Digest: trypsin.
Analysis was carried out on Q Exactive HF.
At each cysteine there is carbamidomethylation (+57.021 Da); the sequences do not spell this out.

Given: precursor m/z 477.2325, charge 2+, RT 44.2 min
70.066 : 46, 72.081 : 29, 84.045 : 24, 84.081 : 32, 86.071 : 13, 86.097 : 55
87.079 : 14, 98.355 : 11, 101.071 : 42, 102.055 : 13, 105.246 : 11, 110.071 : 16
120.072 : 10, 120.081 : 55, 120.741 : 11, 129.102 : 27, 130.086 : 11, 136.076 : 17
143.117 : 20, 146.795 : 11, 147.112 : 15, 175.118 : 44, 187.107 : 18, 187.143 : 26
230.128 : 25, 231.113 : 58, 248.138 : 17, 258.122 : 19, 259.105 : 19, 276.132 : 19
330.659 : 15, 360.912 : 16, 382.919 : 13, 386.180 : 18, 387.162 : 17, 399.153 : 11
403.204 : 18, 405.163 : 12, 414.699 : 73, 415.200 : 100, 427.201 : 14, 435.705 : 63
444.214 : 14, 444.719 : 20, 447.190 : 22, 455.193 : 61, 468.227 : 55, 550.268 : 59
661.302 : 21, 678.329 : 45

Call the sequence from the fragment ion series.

Charge 2+ and m/z 477.2325 put the neutral mass of the precursor at 952.450 Da.

Take water plus a proton (19.018) as the start and read the y series from the C-terminus:
y1 175.118: +156.100 = R
y3 403.204: +228.086 = possibly M + P, or N + N
y4 550.268: +147.064 = F
y5 678.329: +128.061 = Q
Last y ion to whole peptide (MH+): 275.13 = possibly F + Q, or K + M(+15.99)

The steps fix [275.13 Da]QF[228.086 Da]R, where a mass stands for residues that they leave open.

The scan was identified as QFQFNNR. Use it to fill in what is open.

275.13: QF, 275.127 by calculation
228.086: NN, 228.086 by calculation
Its calculated mass is 952.452 Da, and the precursor gives 952.450.

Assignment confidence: firm, 98%
Fragment assignments: y1 175.118; y3 403.204; y4 550.268; y5 678.329; b2 276.132; y5-NH3 661.302; b2-H2O 258.122; b2-NH3 259.105; b3-H2O 386.180; b3-NH3 387.162; a1 101.071; a2 248.138; p-H2O++ 468.227; imm. Q-NH3 84.045; imm. F 120.081